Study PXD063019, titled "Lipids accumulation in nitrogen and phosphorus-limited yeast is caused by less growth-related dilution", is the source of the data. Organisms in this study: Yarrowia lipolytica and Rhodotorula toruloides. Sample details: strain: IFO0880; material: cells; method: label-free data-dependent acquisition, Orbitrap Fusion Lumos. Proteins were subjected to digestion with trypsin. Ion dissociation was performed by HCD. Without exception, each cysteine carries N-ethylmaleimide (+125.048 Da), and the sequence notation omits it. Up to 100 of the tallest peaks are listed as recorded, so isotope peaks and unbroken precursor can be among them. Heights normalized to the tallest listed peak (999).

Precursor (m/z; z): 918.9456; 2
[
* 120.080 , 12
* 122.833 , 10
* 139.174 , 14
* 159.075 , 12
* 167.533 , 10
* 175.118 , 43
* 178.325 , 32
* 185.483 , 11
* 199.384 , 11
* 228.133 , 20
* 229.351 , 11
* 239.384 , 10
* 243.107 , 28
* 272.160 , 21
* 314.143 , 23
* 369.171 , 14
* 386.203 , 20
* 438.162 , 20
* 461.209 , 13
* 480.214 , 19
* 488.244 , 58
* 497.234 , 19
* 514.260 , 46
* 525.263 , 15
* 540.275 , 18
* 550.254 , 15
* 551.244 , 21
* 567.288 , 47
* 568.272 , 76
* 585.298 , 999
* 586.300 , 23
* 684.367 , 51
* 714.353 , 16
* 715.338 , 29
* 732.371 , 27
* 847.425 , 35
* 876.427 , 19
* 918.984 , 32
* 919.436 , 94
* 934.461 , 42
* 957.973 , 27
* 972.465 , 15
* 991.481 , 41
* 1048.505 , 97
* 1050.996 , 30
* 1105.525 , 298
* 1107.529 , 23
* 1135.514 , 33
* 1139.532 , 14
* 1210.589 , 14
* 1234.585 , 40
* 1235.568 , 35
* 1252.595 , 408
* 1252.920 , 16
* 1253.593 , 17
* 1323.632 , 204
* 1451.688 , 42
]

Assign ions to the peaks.
175.118 y1; 488.244 y4; 684.367 y6; 847.425 y7; 934.461 y8; 991.481 y9; 1048.505 y10; 1105.525 y11; 1323.632 y13; 1451.688 y14; 159.075 b2; 272.160 b3; 386.203 b4; 514.260 b5; 585.298 b6; 732.371 b7; 1252.595 b13; 497.234 b5-NH3; 567.288 b6-H2O; 568.272 b6-NH3; 714.353 b7-H2O; 715.338 b7-NH3; 1135.514 b12-H2O; 1234.585 b13-H2O; 1235.568 b13-NH3; 228.133 internal LN; 243.107 internal NQ; 314.143 internal NQA; 120.080 imm. F; 586.300 b6+i; 1253.593 b13+i

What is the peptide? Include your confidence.
SALNQAFGGGSYVPPSER [near certain]

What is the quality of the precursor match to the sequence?
The deviation from the calculated m/z of 918.9474 is -1.9 ppm.